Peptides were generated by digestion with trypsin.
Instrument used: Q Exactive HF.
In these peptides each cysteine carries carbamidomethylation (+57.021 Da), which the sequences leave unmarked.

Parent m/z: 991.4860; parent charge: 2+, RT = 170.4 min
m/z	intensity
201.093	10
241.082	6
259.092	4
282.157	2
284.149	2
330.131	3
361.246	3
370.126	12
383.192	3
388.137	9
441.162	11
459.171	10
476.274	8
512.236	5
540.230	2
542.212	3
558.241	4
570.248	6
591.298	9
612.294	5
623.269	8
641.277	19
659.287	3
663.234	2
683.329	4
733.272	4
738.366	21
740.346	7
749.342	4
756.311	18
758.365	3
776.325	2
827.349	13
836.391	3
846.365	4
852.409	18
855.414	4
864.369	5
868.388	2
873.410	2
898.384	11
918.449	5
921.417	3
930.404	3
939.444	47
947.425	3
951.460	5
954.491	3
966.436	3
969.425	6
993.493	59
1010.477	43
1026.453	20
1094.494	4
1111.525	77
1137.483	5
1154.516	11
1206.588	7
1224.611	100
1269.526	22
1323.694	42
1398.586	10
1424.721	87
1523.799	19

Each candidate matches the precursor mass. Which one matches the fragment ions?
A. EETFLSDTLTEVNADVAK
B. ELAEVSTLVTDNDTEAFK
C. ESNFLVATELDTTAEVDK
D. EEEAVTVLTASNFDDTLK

Choose D, EEEAVTVLTASNFDDTLK.

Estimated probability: 0.99
Fragment matches: y3 (361.25), y4 (476.27), y5 (591.30), y6 (738.37), y7 (852.41), y8 (939.44), y9 (1010.48), y10 (1111.53), y11 (1224.61), y12 (1323.69), y13 (1424.72), y14 (1523.80), b2 (259.09), b3 (388.14), b4 (459.17), b5 (558.24), b6 (659.29), b7 (758.37), y8-H2O (921.42), y10-NH3 (1094.49), y11-H2O (1206.59), y17-NH3^2 (918.45), b2-H2O (241.08), b3-H2O (370.13), b4-H2O (441.16), b5-H2O (540.23), b6-H2O (641.28), b7-H2O (740.35), b9-H2O (954.49), int EEA (330.13)